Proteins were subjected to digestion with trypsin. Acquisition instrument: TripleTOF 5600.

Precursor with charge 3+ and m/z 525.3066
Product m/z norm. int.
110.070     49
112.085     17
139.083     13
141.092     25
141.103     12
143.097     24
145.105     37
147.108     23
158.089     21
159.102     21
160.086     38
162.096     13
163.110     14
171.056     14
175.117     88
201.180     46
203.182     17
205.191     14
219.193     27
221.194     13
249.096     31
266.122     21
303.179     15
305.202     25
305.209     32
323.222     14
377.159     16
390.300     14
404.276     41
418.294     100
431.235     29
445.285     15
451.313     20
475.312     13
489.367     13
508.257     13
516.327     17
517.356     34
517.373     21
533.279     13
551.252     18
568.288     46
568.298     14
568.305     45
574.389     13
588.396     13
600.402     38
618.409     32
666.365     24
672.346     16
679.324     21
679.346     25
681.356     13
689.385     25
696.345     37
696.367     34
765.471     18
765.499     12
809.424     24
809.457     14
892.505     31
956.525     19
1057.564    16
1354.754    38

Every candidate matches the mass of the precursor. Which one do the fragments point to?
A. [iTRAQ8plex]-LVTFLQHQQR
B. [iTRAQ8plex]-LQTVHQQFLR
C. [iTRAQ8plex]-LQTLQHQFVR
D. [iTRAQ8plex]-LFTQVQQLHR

A
The matched b and y ions number 12 for A, 2 for B, 2 for C and 2 for D.

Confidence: 99%
Assigned peaks:
ion	m/z
immonium H	110.07
immonium R-NH3	112.09
y1+	175.12
y2+	303.18
tag ion	305.21
a1+	390.30
b1+	418.29
y3+	431.24
a2+	489.37
b2+	517.37
y4+	568.30
b3-H2O+	600.40
b3+	618.41
y5-NH3+	679.32
y5+	696.35
b4+	765.47
y6+	809.42
y7+	956.53
y8+	1057.56